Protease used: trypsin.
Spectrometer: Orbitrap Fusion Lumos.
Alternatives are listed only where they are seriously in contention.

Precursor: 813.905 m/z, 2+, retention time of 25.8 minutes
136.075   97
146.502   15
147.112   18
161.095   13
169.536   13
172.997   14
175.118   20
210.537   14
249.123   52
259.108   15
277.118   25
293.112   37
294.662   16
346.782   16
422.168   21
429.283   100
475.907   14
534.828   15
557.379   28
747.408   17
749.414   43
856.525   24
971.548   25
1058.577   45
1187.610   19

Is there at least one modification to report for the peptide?
Modifications to report: none.

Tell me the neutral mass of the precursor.
In daltons, 1625.795, from (m/z − 1.00728) × 2.

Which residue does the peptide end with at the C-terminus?
Lysine (K).

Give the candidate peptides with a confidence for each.
EFYESDGELKPGKK
Confidence: 0.99

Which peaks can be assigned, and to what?
147.112 y1 +K; 429.283 y4 +PGK; 557.379 y5 +K; 856.525 y8 +GEL; 971.548 y9 +D; 1058.577 y10 +S; 1187.610 y11 +E; 277.118 b2 +EF; 259.108 b2-H2O; 422.168 b3-H2O; 249.123 a2; 293.112 internal YE; 136.075 imm Y

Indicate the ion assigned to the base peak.
It is y4 at m/z 429.283: the last 4 residues (PGKK), charge 1+.

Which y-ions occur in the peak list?
y1, y4, y5, y8, y9, y10 and y11.